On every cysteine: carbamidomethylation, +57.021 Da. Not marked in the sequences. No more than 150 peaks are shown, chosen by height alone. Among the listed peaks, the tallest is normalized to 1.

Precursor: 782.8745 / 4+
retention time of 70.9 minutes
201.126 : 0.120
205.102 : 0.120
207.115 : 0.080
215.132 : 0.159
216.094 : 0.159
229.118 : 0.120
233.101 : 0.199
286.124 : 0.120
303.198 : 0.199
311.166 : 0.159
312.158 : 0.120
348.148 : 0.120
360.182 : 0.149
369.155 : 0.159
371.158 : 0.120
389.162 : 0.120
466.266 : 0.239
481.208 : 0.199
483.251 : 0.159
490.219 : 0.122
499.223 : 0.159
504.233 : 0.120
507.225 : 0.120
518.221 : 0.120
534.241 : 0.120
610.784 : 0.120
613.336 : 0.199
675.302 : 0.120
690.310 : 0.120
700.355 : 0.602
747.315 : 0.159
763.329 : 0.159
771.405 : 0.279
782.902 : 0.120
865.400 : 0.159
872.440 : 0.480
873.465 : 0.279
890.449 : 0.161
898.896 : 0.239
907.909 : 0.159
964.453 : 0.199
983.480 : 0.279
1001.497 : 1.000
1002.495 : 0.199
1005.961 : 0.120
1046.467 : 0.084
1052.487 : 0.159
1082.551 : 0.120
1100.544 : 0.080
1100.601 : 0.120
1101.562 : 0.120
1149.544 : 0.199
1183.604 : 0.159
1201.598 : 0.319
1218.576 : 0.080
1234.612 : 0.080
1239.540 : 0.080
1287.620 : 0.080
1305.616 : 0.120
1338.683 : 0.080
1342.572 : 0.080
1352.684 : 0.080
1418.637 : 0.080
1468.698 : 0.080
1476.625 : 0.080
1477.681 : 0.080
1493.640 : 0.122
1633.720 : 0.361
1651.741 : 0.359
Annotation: internal-EV at 229.118, y(3) at 303.198, y(4) at 466.266, internal-DHVE at 481.208, y(5) at 613.336, y(6) at 700.355, b(7) at 763.329, y(7) at 771.405, y(8) at 872.440, b(16)-18(2+) at 898.896, b(16)(2+) at 907.909, b(17)(2+) at 964.453, y(9)-18 at 983.480, y(9) at 1001.497, y(9)+i at 1002.495, b(18)-18(2+) at 1005.961, y(10)-18 at 1082.551, y(10) at 1100.544, y(21)(2+) at 1183.604, y(11) at 1201.598, b(13)-17 at 1476.625, b(13) at 1493.640, b(15)-18 at 1633.720, b(15) at 1651.741
Suggested sequence: NTMTSEVLHDHVEASYITVETASFYGVK 90%
Modifications: none; Chemical formula: C138H210N34O47S; Cleavages seen: 13 of 27; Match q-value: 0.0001; Source protein: P-type domain-containing protein (LOC110515478, A0A8K9WXY1); Protein positions: 899-926; Stretches of unproven order: N1-V7, L8-E13, A14-S15, G26-K28

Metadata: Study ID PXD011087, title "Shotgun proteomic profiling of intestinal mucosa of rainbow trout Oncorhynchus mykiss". The sample comes from Oncorhynchus mykiss. The sample: material: posterior intestinal mucosa; treatment: Yersinia ruckeri biotype 1 (CSF007-82) bath exposure; time: 3 days post exposure; extract: FASP tryptic digest. The proteins were cleaved with trypsin. For these measurements the instrument was TripleTOF 5600.